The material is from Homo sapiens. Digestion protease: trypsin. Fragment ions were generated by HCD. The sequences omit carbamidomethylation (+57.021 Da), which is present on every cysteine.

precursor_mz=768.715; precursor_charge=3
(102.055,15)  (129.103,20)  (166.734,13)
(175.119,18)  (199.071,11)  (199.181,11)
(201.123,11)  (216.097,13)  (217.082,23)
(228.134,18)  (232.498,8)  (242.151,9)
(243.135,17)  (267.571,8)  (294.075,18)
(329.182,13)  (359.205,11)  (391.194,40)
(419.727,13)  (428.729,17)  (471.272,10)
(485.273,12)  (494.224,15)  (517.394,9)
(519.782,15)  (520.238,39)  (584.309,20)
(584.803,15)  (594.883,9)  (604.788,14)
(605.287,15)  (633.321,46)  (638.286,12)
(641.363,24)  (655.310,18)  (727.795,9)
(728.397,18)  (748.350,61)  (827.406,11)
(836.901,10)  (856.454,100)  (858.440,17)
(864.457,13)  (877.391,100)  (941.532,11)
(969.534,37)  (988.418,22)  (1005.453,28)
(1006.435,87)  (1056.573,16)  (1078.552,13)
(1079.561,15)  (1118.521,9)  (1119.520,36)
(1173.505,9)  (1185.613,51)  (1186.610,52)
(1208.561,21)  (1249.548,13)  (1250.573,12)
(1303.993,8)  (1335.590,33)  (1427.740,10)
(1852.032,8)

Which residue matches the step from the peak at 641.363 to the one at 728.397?
A gap of 87.034 fits serine (S), residue mass 87.032.

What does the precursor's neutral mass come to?
M = (m/z − 1.00728) × 3 = 2303.123 Da.

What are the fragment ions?
175.119 is y1 | 391.194 is y3 | 520.238 is y4 | 633.321 is y5 | 748.350 is y6 | 877.391 is y7 | 1006.435 is y8 | 1119.520 is y9 | 1335.590 is y11 | 641.363 is b5 | 728.397 is b6 | 856.454 is b7 | 428.729 is b7++ | 969.534 is b8 | 485.273 is b8++ | 1056.573 is b9 | 1185.613 is b10 | 1427.740 is b12 | 988.418 is y8-H2O | 419.727 is b7-H2O++ | 519.782 is b9-H2O++ | 584.309 is b10-H2O++ | 584.803 is b10-NH3++ | 827.406 is b14-H2O++ | 199.071 is int(ES-H2O) | 201.123 is int(IS) | 216.097 is int(SQ) | 217.082 is int(ES) | 242.151 is int(QI) | 243.135 is int(EL) | 329.182 is int(SQI) | 102.055 is imm. E | 1186.610 is b10 13C

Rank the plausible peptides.
IRELESQISELQ[+0.9840]EDLESER [near certain, 99%]

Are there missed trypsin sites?
1, located after R2.